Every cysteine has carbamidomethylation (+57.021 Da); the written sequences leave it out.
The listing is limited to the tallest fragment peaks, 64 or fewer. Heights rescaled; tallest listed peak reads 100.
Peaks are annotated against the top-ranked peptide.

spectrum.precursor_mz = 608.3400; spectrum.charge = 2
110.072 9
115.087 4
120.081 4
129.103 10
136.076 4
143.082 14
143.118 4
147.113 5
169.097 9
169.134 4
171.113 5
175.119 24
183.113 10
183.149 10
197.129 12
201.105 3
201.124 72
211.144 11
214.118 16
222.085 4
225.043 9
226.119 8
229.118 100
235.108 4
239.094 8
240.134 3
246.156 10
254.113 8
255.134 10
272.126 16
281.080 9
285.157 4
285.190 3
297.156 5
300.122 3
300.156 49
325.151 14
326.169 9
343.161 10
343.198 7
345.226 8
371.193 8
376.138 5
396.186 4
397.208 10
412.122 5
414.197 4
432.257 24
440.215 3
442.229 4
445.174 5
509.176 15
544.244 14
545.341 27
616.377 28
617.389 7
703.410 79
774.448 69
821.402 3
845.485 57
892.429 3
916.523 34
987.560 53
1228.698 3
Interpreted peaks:
mz,ion
175.119,y1 +R
246.156,y2 +A
345.226,y3 +V
432.257,y4 +S
545.341,y5 +I
616.377,y6 +A
703.410,y7 +S
774.448,y8 +A
845.485,y9 +A
916.523,y10 +A
987.560,y11 +A
229.118,b2 +VE
300.156,b3 +A
371.193,b4 +A
442.229,b5 +A
201.124,a2
343.198,a4
115.087,internal-AA-CO
143.082,internal-AA
143.118,internal-VA-CO
171.113,internal-VA
214.118,internal-AAA
254.113,internal-EAA-H2O
272.126,internal-EAA
285.157,internal-AAAA
343.161,internal-EAAA
Match: VEAAAASAISVAR, confident, 99%
Modifications: none | Formula: C51H90N16O18 | Matched intensity: 74% | Backbone bonds with an ion: 11 of 12 | From protein: Plasma protease C1 inhibitor (SERPING1, P05155) | Residues: 454-466

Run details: organism=Homo sapiens. The data were collected using HCD fragmentation.